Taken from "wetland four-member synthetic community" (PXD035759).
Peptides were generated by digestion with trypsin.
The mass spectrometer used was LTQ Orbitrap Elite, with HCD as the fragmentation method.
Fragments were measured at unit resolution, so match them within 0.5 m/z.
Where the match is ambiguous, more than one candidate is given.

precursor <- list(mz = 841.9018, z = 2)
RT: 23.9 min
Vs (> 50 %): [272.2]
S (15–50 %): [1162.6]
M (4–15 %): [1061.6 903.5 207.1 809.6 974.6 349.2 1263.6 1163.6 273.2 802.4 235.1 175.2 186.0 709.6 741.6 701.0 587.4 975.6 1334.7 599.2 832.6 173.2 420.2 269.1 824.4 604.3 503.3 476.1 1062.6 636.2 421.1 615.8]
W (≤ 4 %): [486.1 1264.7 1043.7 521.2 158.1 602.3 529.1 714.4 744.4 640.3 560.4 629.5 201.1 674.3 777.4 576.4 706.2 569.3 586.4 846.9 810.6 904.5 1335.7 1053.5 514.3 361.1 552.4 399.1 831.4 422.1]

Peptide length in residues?
Residue count: 16.

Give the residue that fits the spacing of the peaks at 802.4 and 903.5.
That is a gap of 101.1, so it matches threonine (T) (residue mass 101.0).

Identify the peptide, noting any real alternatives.
SFNATTSATTNSIDPR (almost certain, 99%)

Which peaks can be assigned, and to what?
ion	m/z
y1-NH3	158.1
y1	175.2
a2	207.1
b2	235.1
y2	272.2
b3	349.2
b4	420.2
b5-H2O	503.3
b5	521.2
y5-H2O	569.3
y5	587.4
b6-H2O	604.3
y7	802.4
y8	903.5
y8 iso1	904.5
y9	974.6
y9 iso1	975.6
y10	1061.6
y10 iso1	1062.6
y11	1162.6
y11 iso1	1163.6
y12	1263.6
y12 iso1	1264.7
y13	1334.7
y13 iso1	1335.7

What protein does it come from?
Type 3a cellulose-binding domain protein (Ccel_1491, B8I218, Ruminiclostridium cellulolyticum), residues 2195 to 2210.

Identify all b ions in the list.
b2, b3, b4 and b5.

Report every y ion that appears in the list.
y1, y2, y5, y7, y8, y9, y10, y11, y12 and y13.